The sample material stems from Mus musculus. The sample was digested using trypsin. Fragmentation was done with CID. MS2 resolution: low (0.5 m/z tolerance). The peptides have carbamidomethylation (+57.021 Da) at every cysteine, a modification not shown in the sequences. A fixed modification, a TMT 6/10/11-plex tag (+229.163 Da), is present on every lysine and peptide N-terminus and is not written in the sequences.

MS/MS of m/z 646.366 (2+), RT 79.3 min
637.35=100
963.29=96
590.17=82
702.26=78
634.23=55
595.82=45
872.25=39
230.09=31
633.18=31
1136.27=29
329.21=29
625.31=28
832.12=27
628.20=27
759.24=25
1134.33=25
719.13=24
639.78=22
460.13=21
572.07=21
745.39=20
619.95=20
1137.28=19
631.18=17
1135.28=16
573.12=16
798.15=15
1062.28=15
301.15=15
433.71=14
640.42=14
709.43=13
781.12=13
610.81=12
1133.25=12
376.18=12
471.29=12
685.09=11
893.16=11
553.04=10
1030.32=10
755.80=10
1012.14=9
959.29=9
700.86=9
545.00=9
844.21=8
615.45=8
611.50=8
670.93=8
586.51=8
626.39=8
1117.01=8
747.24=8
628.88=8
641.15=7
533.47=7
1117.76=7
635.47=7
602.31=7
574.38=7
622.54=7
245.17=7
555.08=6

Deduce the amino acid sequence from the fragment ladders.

The 2+ precursor ion, m/z 646.366, has neutral mass 1290.717 Da.

y ladder (C-terminus first), start = water + proton (19.018):
y ion 590.17: +571.15 = an unassigned stretch
y ion 719.13: +128.96 = E
y ion 963.29: +244.16 = a mass that would fit D + E, or F + P, or L/I + M, or M(+15.99) + P
What remains between the final y ion and the whole peptide (MH+)? 328.43 = V with the terminal +229.16

Beginning at a proton (1.007), read the b ions from the N-terminus:
b1 329.21: +328.20 = V with the terminal +229.16
b2 460.13: +130.92 = M
b4 702.26: +242.13 = a mass that would fit E + L/I, or N + Q
b5 759.24: +56.98 = G
b6 872.25: +113.01 = L/I
b7 959.29: +87.04 = S
b8 1030.32: +71.03 = A
MH+ minus water minus the last b ion: 243.39 = a mass that would fit D + Q, or E + N, or G + W, or R + S

From b 460.13, y 719.13 and the neutral mass: 113.47 = L/I

Partial sequence: VMLEGLSA[243.39 Da]. Read L as L or I.

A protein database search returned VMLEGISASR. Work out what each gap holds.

243.39: SR, 243.133 by calculation
Whole peptide: calculated 1290.717 Da, measured 1290.717.

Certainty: 99%
What each peak is:
- 590.17: y6
- 719.13: y7
- 963.29: y9
- 329.21: b1
- 460.13: b2
- 702.26: b4
- 759.24: b5
- 872.25: b6
- 959.29: b7
- 1030.32: b8
- 555.08: b3-18
- 301.15: a1
- 637.35: precursor-18^2